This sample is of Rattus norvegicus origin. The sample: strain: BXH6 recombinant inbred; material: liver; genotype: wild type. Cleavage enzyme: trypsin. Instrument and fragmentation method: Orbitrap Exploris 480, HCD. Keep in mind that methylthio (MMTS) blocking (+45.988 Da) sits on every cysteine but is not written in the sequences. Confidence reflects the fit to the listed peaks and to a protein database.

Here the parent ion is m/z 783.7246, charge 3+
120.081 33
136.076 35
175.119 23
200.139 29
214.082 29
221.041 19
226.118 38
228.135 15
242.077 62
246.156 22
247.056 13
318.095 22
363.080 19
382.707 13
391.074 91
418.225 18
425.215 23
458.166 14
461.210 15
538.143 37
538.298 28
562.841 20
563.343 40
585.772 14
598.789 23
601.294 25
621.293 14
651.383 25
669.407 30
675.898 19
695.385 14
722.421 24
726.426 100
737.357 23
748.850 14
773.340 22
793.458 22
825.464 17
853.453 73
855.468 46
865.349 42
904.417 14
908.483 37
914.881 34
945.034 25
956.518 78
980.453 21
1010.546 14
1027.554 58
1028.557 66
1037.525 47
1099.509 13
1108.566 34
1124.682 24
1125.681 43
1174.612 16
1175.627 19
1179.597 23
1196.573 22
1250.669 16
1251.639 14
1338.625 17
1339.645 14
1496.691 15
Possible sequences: {"ERPAAAVSAPCAAAEDAAILYSR": "90%"}
Modifications: only the fixed ones
Calculated mass: 2348.1253 Da
Share of listed intensity explained: 30%
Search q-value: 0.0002
Residues whose order the peaks leave open: E1-V7, S8-A9, P10-C11, Y21-S22
What each peak is: {"y1 +R": 175.119, "y3 +YS": 425.215, "y4 +L": 538.298, "y5 +I": 651.383, "y6 +A": 722.421, "y7 +A": 793.458, "y8 +D": 908.483, "y9 +E": 1037.525, "y10 +A": 1108.566, "y11 +A": 1179.597, "y14 +PCA": 1496.691, "y14 2+": 748.850, "b7": 695.385, "b9 +SA": 853.453, "b11 +PC": 1099.509, "b12 2+ +A": 585.772, "b13 2+ +A": 621.293, "y18-NH3 2+": 904.417, "b8-H2O 2+": 382.707, "b9-H2O 2+": 418.225, "a9": 825.464, "int(APC)": 318.095, "immonium Y": 136.076}